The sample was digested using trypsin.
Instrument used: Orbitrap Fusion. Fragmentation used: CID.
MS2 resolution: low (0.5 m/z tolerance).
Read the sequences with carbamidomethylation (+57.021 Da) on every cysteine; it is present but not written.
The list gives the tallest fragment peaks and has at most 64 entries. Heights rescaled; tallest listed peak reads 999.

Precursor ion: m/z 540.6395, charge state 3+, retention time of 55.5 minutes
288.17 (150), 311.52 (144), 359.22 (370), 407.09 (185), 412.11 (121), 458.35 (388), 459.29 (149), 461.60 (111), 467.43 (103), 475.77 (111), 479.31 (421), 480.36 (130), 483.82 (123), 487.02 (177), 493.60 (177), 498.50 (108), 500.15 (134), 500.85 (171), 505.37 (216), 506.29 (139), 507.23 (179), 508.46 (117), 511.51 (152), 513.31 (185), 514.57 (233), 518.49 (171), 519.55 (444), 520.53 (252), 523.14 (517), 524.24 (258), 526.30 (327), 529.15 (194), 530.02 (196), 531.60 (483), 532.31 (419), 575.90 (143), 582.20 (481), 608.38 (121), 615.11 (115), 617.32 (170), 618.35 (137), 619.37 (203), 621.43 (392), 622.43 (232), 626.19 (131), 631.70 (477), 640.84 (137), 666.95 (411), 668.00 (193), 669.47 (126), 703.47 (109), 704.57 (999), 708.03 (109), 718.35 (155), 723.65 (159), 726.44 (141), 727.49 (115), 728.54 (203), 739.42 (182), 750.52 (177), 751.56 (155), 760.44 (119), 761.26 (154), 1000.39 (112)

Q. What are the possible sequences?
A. KGIITPEMEYVAIR, probability 99%

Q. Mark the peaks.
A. b(10)++ at 582.20, b(11)++ at 631.70, b(12)++ at 666.95, y(5) at 621.43, y(4) at 458.35, y(3) at 359.22, b(5) at 513.31, b(7) at 739.42, y(6) at 750.52, b(13)++ at 723.65, y(2) at 288.17, y(4) iso1 at 459.29

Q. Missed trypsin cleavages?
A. Total missed: 1 (after K1).